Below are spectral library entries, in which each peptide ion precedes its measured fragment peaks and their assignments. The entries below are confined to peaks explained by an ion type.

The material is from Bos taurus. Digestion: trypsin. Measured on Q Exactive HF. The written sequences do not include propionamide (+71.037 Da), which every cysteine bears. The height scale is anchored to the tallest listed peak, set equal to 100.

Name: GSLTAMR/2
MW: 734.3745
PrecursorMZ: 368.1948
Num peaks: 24
60.04 3 Imm-S
74.06 3 Imm-T
86.10 100 Imm-L/I
117.07 14 a2
127.05 3 b2-18
145.06 11 b2
158.09 2 y1-17
173.13 6 internal-SL-28
175.12 14 y1
187.14 7 internal-LT-28
201.12 2 internal-SL
215.14 5 internal-LT
240.13 11 b3-18
258.14 2 b3
287.16 5 y5-18^2
289.13 3 y2-17
306.16 8 y2
330.68 6 y6-18^2
359.19 7 b4
377.20 31 y3
460.23 3 y4-18
478.24 60 y4
573.32 3 y5-18
591.33 13 y5
Conf.: 0.99

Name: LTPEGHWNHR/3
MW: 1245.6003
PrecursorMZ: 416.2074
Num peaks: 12
110.07 45 Imm-H
175.12 100 y1
187.14 94 a2
215.14 43 b2
312.18 91 y2
344.83 64 y8^3
403.70 48 y6^2
426.22 31 y3
516.74 77 y8^2
517.24 87 y8^2 iso1
612.30 54 y4
806.39 46 y6
Conf.: 0.99

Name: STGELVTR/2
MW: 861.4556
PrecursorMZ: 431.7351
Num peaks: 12
60.04 26 a1
72.08 25 Imm-V
86.10 72 Imm-L/I
161.09 85 a2
171.08 19 b2-18
175.12 17 y1
189.09 46 b2
276.17 24 y2
375.24 45 y3
488.32 52 y4
617.36 21 y5
674.38 100 y6
Conf.: 0.99